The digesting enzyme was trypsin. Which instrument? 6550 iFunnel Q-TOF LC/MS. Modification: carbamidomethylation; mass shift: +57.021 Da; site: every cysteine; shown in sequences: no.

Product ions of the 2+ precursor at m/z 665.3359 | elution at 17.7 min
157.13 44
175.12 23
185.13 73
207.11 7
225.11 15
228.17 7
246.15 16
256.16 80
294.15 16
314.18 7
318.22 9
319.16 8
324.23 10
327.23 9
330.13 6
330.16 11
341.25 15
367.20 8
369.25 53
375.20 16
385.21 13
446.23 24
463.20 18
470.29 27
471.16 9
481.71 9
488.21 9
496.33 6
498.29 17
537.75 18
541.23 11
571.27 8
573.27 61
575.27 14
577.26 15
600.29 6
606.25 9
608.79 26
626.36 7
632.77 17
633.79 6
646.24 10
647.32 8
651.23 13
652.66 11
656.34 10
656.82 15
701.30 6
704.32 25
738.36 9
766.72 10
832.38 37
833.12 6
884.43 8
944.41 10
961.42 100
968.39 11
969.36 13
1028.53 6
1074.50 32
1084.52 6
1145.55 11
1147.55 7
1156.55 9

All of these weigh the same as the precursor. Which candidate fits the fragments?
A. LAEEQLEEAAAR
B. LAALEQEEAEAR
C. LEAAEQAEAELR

Answer: B

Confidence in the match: 0.99
Peak assignments: 157.13 = a2; 175.12 = y1; 185.13 = b2; 228.17 = a3; 246.15 = y2; 256.16 = b3; 341.25 = a4; 369.25 = b4; 375.20 = y3; 385.21 = int AALE; 446.23 = y4; 470.29 = a5; 498.29 = b5; 537.75 = y9(2+); 573.27 = y10(2+); 575.27 = y5; 600.29 = y11-NH3(2+); 608.79 = y11(2+); 656.34 = prec-H2O(2+); 656.82 = prec-NH3(2+); 704.32 = y6; 738.36 = b7-NH3; 832.38 = y7; 884.43 = b8; 944.41 = y8-NH3; 961.42 = y8; 1074.50 = y9; 1084.52 = b10; 1145.55 = y10